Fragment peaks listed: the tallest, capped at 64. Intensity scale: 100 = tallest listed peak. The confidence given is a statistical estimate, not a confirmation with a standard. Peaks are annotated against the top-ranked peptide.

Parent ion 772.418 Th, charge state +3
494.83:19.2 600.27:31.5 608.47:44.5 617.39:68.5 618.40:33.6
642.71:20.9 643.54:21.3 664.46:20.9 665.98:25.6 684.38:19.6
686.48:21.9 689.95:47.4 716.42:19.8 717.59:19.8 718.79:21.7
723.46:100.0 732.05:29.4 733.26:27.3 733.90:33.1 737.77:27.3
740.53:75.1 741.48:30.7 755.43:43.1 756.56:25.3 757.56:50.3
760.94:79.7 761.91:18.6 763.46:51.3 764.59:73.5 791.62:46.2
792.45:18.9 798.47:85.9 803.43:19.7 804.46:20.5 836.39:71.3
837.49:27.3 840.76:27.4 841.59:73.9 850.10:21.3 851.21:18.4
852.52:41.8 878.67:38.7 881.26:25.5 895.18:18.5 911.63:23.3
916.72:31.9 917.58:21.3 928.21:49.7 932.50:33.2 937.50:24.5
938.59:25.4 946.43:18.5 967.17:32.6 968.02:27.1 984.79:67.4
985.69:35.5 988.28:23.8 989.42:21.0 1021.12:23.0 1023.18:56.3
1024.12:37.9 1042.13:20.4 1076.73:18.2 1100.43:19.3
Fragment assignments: 617.39 -> y6, 984.79 -> b20++, 928.21 -> b19++, 878.67 -> b18++, 618.40 -> y6 13C, 932.50 -> y9, 967.17 -> y19++, 916.72 -> y18++, 881.26 -> y17++, 850.10 -> b17++, 716.42 -> y7, 803.43 -> y8
Possible identities:
1. VGILTADTDNKGVVESVGVLNSK, 0.99
Modifications: none; Formula: C99H171N27O36; Calculated monoisotopic mass: 2314.2380 Da; Measured neutral mass: 2314.232 Da; Stretches of unproven order: V1-L4, D7-V14, N21-K23

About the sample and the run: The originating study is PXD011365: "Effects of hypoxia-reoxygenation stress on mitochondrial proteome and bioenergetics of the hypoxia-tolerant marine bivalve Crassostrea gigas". The sample comes from Magallana gigas. Sample conditions: material: gill mitochondria; extract: phosphoprotein-enriched mitochondrial proteins. The peptides result from digestion with trypsin. Fragments were measured at unit resolution, so match them within 0.5 m/z.